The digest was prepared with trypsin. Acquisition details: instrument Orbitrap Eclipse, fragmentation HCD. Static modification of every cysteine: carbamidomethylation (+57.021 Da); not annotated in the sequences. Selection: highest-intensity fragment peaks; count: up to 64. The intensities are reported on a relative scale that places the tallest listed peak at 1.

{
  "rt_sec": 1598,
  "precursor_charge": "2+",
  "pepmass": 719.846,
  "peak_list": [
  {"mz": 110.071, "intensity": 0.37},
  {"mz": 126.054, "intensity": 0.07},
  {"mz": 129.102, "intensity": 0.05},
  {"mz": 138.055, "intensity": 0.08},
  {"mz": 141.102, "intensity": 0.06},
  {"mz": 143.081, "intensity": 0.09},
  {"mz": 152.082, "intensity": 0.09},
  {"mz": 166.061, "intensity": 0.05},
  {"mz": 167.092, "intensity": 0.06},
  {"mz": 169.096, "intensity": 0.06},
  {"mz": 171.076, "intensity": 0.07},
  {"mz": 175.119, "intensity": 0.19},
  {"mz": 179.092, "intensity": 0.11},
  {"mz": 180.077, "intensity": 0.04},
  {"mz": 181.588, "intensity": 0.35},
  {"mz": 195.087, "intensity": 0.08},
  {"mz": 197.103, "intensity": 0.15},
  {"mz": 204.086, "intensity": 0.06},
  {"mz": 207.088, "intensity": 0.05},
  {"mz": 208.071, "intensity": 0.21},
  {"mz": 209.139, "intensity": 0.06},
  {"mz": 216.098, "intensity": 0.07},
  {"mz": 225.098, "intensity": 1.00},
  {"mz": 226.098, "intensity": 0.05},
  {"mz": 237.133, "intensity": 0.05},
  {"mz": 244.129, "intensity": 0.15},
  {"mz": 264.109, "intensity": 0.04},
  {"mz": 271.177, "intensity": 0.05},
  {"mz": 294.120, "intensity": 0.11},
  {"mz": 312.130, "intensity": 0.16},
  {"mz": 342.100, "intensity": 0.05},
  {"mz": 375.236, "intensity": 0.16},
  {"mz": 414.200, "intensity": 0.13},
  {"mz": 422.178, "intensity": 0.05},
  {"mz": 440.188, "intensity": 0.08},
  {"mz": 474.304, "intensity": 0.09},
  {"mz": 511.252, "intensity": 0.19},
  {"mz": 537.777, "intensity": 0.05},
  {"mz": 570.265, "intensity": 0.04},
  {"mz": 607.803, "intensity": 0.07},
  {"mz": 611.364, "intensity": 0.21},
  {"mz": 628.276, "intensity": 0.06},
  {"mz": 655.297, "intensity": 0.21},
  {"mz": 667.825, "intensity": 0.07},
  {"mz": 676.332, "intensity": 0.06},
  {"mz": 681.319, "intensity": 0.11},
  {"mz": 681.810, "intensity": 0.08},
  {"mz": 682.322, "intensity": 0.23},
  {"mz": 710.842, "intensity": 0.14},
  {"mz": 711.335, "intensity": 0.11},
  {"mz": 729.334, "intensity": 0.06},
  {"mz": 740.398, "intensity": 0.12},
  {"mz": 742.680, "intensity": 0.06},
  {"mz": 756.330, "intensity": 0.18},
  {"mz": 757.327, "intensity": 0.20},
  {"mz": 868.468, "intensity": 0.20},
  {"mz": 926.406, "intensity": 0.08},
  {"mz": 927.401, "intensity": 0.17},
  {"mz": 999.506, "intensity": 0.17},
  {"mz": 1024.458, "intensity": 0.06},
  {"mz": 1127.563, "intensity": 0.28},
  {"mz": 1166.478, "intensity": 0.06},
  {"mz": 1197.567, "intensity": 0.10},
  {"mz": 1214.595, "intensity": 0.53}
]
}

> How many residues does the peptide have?
12 residues.

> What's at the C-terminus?
Arginine (R).

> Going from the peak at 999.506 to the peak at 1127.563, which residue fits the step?
gap=128.057; residue=glutamine (Q); residue mass=128.059

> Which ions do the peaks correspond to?
175.119,y1
375.236,y3
474.304,y4
611.364,y5
740.398,y6
868.468,y7
999.506,y8
1127.563,y9
1214.595,y10
607.803,y10++
676.332,y11++
225.098,b2
312.130,b3
440.188,b4
271.177,y2-NH3
1197.567,y10-NH3
667.825,y11-NH3++
207.088,b2-H2O
294.120,b3-H2O
422.178,b4-H2O
197.103,a2
710.842,precursor-H2O++
711.335,precursor-NH3++
209.139,int HV-CO
216.098,int SQ
237.133,int HV
110.071,H immonium

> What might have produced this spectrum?
SHSQMQEHVSLR [99%]

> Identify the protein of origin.
Collagen alpha-1(VI) chain (COL6A1, P12109), residues 666 to 677.

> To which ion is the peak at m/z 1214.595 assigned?
m/z: 1214.595 | Ion: y10 | Description: the last 10 residues (SQMQEHVSLR), charge 1+